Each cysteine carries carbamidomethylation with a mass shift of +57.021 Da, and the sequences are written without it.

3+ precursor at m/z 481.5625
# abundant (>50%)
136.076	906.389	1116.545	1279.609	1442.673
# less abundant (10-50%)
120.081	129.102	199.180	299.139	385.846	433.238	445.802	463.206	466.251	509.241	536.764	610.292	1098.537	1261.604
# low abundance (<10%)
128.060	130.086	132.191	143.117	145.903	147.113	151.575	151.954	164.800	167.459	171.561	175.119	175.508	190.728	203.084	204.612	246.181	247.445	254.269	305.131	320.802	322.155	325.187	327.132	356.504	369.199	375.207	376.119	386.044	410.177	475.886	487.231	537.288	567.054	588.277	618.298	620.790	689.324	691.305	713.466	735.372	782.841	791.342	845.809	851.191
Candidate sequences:
1. YYVTIIDAPGHR with a calcium ion in place of two protons (+37.947 Da); the site is not settled (0.90)
Explained peaks: imm. Y (136.076); y1 (175.119); a2 (299.139); b2 (327.132); y3 (369.199); y4 (466.251); prec-NH3^3 (475.886); y9^2 (509.241); y5 (537.288); b7 (906.389); y10-H2O (1098.537); y10 (1116.545); y11-H2O (1261.604); y11 (1279.609); prec (1442.673)

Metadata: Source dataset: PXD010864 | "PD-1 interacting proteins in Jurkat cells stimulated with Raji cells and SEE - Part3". The sample is from Homo sapiens. Conditions of this sample: strain: Jurkat T cells with Raji B cells; material: cell lysate; extract: Strep-Tactin affinity purification of PD-1 complexes. The enzyme used for digestion was trypsin. Acquired on Orbitrap Fusion Lumos. Fragments with a clear isotope pattern were recalculated as singly charged ions.